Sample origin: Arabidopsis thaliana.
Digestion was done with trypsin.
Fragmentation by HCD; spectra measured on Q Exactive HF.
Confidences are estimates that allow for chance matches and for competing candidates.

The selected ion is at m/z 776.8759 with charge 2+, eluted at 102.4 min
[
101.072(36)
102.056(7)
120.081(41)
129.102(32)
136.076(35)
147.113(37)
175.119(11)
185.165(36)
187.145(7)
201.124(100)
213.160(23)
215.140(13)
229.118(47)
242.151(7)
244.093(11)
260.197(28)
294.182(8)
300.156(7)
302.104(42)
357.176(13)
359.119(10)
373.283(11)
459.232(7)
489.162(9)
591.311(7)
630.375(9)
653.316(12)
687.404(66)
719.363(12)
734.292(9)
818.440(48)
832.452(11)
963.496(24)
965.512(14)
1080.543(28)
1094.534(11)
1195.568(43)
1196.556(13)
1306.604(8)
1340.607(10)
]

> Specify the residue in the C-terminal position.
R, that is, arginine.

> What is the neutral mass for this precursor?
Using (m/z − 1.00728) × 2, the mass is 1551.737 Da.

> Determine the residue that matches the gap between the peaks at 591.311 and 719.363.
Gap of 128.052 observed, consistent with residue mass 128.059 for glutamine (Q).

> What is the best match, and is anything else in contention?
VLMDMMLQLSSER
Reliability: very likely
Alternatives: nothing close

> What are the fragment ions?
101.072 immonium Q, 185.165 a2, 963.496 y8, 213.160 b2, 719.363 y6, 832.452 y7, 1094.534 y9, 175.119 y1, 1340.607 y11, 102.056 immonium E, 591.311 y5, 459.232 b4
Likely co-fragmented peptide: DLQDDFMGGAEIIK (2+), giving 147.113 y1, 229.118 b2, 260.197 y2, 357.176 b3, 373.283 y3, 687.404 y7, 818.440 y8, 965.512 y9, 1080.543 y10, 1195.568 y11